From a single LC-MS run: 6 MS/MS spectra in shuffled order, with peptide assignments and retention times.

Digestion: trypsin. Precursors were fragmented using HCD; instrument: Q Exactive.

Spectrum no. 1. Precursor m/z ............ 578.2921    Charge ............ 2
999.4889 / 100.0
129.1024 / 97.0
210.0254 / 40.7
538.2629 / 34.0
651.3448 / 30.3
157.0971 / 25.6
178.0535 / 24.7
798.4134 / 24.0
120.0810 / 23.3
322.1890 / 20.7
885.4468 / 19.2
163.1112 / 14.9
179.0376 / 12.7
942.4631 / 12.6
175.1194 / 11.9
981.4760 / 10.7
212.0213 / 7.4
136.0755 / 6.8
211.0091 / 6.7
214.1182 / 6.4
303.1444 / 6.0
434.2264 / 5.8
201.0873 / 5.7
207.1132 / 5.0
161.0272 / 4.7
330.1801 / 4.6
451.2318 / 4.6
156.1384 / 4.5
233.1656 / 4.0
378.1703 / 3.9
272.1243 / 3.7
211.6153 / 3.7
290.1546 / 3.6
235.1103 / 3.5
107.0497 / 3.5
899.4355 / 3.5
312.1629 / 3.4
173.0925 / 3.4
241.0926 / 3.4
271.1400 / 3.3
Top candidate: GVGGSFLSEFR (confident)
Annotation: 120.0810 [immonium F], 129.1024 [a2], 157.0971 [b2], 175.1194 [y1], 214.1182 [b3], 271.1400 [b4], 322.1890 [y2], 434.2264 [y7-H2O²⁺], 451.2318 [y3], 538.2629 [y4], 651.3448 [y5], 798.4134 [y6], 885.4468 [y7], 942.4631 [y8], 981.4760 [b10], 999.4889 [y9]
RT (min): 51.3

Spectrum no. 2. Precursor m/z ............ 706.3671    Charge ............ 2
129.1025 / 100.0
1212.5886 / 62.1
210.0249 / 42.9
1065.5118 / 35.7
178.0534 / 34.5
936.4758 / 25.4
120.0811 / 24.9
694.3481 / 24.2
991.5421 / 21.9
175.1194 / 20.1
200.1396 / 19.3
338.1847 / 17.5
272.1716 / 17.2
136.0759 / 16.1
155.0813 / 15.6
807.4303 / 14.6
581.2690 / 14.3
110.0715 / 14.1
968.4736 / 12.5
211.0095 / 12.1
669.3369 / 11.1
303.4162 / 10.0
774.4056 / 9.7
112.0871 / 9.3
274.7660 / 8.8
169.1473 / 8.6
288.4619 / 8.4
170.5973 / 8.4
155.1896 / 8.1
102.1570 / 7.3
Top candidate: AKFEELINEYR (confident)
Annotation: 112.0871 [immonium R-NH3], 120.0811 [immonium F], 136.0759 [immonium Y], 175.1194 [y1], 200.1396 [b2], 338.1847 [y2], 581.2690 [y4], 694.3481 [y5], 807.4303 [y6], 936.4758 [y7], 1065.5118 [y8], 1212.5886 [y9]
RT (min): 44.3

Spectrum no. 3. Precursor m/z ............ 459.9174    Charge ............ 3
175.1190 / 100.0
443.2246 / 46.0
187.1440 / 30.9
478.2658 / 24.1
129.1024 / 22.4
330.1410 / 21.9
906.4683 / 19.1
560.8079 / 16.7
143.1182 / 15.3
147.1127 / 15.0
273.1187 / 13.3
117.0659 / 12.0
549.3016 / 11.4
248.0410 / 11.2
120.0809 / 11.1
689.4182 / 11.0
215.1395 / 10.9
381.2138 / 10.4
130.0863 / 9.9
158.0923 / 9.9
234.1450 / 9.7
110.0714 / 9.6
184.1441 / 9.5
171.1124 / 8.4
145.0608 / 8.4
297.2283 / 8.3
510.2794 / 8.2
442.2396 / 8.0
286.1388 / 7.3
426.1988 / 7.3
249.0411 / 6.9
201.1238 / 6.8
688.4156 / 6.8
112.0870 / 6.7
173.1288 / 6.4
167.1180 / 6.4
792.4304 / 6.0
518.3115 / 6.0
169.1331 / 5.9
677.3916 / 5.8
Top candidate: SGLTLNDKAPFSK (confident)
Annotation: 117.0659 [a2], 120.0809 [immonium F], 129.1024 [y1-H2O], 130.0863 [y1-NH3], 145.0608 [b2], 147.1127 [y1], 234.1450 [y2], 381.2138 [y3], 478.2658 [y4], 510.2794 [y9²⁺], 549.3016 [y5], 560.8079 [y10²⁺], 677.3916 [y6], 792.4304 [y7], 906.4683 [y8]
RT (min): 39.3

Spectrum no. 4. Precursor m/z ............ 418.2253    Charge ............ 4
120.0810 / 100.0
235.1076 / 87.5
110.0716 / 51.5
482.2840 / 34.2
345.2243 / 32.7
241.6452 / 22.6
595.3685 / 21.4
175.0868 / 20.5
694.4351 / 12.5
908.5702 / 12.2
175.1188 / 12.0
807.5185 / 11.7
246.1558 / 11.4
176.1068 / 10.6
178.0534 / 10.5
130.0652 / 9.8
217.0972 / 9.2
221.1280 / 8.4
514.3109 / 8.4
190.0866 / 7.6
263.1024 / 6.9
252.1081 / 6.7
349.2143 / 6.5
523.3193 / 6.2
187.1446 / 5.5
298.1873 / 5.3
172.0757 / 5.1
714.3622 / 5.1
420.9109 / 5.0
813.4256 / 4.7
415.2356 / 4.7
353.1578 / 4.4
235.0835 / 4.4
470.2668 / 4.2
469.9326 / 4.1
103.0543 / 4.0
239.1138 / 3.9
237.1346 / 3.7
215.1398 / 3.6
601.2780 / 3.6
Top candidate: DFFTNHTLVLHVAR (confident)
Annotation: 110.0716 [immonium H], 120.0810 [immonium F], 175.1188 [y1], 187.1446 [internal TL-CO], 215.1398 [internal TL], 235.1076 [a2], 237.1346 [internal HV], 239.1138 [internal HT], 241.6452 [y4²⁺], 246.1558 [y2], 252.1081 [internal NH], 263.1024 [b2], 298.1873 [y5²⁺], 345.2243 [y3], 349.2143 [y9³⁺], 353.1578 [internal TNH], 420.9109 [y11³⁺], 469.9326 [y12³⁺], 470.2668 [y12³⁺ 13C], 482.2840 [y4], 514.3109 [y9-H2O²⁺], 523.3193 [y9²⁺], 595.3685 [y5], 694.4351 [y6], 807.5185 [y7], 908.5702 [y8]
RT (min): 47.1

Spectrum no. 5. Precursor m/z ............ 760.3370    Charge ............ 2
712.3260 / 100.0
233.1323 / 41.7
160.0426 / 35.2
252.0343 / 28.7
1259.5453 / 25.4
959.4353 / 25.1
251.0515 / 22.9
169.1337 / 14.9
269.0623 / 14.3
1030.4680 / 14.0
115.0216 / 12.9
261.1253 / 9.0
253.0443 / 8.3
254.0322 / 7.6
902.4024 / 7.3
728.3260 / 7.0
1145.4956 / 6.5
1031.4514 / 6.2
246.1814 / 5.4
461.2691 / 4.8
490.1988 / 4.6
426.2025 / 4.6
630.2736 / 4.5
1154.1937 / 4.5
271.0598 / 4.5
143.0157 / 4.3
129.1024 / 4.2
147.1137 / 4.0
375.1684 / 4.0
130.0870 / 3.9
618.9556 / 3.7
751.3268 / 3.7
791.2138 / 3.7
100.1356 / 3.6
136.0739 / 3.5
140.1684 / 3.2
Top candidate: M(+15.99)INDAGGSC(+57.02)HNTVK (confident)
Annotation: 129.1024 [y1-H2O], 130.0870 [y1-NH3], 147.1137 [y1], 233.1323 [a2], 246.1814 [y2], 261.1253 [b2], 375.1684 [b3], 461.2691 [y4], 490.1988 [b4], 630.2736 [y12²⁺], 751.3268 [precursor-H2O²⁺], 902.4024 [y8], 959.4353 [y9], 1030.4680 [y10], 1145.4956 [y11], 1259.5453 [y12]
RT (min): 25.2

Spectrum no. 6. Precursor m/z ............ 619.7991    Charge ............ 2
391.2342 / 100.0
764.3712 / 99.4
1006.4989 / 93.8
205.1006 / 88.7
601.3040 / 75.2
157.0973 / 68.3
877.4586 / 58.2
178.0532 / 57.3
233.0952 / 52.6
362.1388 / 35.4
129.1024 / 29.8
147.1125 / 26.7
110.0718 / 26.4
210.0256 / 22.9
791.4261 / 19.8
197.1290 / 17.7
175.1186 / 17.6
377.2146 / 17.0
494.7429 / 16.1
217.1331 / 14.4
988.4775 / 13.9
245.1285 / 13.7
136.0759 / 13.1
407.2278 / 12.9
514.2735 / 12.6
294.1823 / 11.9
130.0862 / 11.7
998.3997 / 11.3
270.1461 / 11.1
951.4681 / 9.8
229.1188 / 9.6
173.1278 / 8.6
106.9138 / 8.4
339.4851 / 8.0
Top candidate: TMELYSHTTR (fairly confident)
Annotation: 110.0718 [immonium H], 136.0759 [immonium Y], 175.1186 [y1], 205.1006 [a2], 233.0952 [b2], 362.1388 [b3], 377.2146 [y3], 494.7429 [y8-H2O²⁺], 514.2735 [y4], 601.3040 [y5], 764.3712 [y6], 877.4586 [y7], 988.4775 [y8-H2O], 1006.4989 [y8]
RT (min): 31.4